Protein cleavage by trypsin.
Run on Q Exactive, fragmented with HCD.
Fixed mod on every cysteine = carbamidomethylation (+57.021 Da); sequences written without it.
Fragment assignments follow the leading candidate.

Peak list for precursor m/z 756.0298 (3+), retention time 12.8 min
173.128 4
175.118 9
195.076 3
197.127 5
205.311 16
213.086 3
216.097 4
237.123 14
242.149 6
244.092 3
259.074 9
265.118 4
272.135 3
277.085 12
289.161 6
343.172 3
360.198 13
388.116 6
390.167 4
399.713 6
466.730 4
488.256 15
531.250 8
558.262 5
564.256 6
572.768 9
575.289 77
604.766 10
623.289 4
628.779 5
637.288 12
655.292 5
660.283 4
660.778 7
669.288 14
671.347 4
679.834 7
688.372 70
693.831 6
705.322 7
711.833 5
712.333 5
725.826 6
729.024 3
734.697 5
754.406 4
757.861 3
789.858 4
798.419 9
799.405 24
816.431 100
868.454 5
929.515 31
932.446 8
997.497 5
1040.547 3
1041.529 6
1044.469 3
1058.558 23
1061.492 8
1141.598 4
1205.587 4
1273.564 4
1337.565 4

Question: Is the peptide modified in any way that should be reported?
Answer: Yes. Modification list: oxidation on M3 and oxidation on M10.

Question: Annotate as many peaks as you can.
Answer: {"175.12": "y(1) +R", "289.16": "y(2) +N", "360.20": "y(3) +A", "488.26": "y(4) +Q", "575.29": "y(5) +S", "688.37": "y(6) +L", "816.43": "y(7) +Q", "929.52": "y(8) +I", "1058.56": "y(9) +E", "1205.59": "y(10) +M[+15.9949]", "705.32": "b(6)", "932.45": "b(8) +LN", "466.73": "b(8)++", "1061.49": "b(9) +E", "531.25": "b(9)++", "604.77": "b(10)++ +M[+15.9949]", "1337.57": "b(11) +E", "669.29": "b(11)++", "725.83": "b(12)++ +I", "789.86": "b(13)++ +Q", "272.14": "y(2)-NH3", "343.17": "y(3)-NH3", "558.26": "y(5)-NH3", "671.35": "y(6)-NH3", "798.42": "y(7)-H2O", "799.41": "y(7)-NH3", "399.71": "y(7)-H2O++", "1040.55": "y(9)-H2O", "1041.53": "y(9)-NH3", "1141.60": "y(10)-CH4SO", "754.41": "b(7)-CH4SO", "868.45": "b(8)-CH4SO", "997.50": "b(9)-CH4SO", "1044.47": "b(9)-NH3", "1273.56": "b(11)-CH4SO", "660.28": "b(11)-H2O++", "660.78": "b(11)-NH3++", "734.70": "parent-CH4SO+++", "216.10": "SQ internal", "242.15": "IQ internal", "244.09": "NE internal", "259.07": "M[+15.9949]E-H2O internal", "277.09": "M[+15.9949]E internal", "390.17": "M[+15.9949]EI internal"}

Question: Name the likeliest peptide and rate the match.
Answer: KKM[+15.9949]EGDLNEM[+15.9949]EIQLSQANR
Conf.: almost certain, 99%
Alternative assignments: none in contention

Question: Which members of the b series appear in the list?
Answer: b6, b8, b9, b10, b11, b12 and b13.